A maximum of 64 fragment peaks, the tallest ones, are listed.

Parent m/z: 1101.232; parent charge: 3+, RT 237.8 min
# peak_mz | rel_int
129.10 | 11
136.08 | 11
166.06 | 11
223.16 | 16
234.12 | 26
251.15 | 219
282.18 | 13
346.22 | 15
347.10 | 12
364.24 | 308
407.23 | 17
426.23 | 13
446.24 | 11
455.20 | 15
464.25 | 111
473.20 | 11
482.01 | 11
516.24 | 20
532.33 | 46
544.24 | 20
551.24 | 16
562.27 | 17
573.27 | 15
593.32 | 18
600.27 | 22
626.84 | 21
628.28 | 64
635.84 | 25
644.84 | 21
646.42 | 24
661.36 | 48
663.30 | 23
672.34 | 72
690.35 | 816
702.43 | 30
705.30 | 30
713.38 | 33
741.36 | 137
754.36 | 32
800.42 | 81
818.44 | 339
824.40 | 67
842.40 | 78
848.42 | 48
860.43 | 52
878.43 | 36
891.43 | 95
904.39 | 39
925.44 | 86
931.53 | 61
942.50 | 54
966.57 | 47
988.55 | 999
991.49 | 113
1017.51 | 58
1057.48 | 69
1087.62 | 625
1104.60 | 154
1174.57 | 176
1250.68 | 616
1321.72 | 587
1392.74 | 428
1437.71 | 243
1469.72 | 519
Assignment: LHLPALGC(cam)ELTTMSQEQAAYVGIKPEGPYK (near certain)
Theoretical neutral mass: 3300.6523 Da
Matched intensity: 81%
Cleavages seen: 17 of 29
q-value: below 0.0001
From protein: Adenosylhomocysteinase (TGRH88_044740, A0A7J6K055)
Protein positions: 553-582
Fragment assignments: y3 +PYK at 407.23; y4 +G at 464.25; y6 +PE at 690.35; y7 +K at 818.44; y8 +I at 931.53; y9 +G at 988.55; y10 +V at 1087.62; y11 +Y at 1250.68; y12 +A at 1321.72; y12^2 at 661.36; y13 +A at 1392.74; y27^2 at 1469.72; b2 +LH at 251.15; b3 +L at 364.24; b5 +PA at 532.33; b7 +LG at 702.43; b10 +C(cam)EL at 1104.60; b13 +TTM at 1437.71; b16^2 +SQE at 891.43; y1-H2O at 129.10; y6-H2O at 672.34; b3-H2O at 346.22; b12-H2O^2 at 644.84; a2 at 223.16; int LPA at 282.18; int SQEQ at 473.20; int PEGPY at 544.24; int PALGC(cam)E at 628.28; immonium Y at 136.08

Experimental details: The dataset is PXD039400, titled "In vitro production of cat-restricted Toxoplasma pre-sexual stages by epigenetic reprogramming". Species listed for the study: Homo sapiens and Toxoplasma gondii RH. Proteolysis was carried out with trypsin. Measured on Q Exactive HF.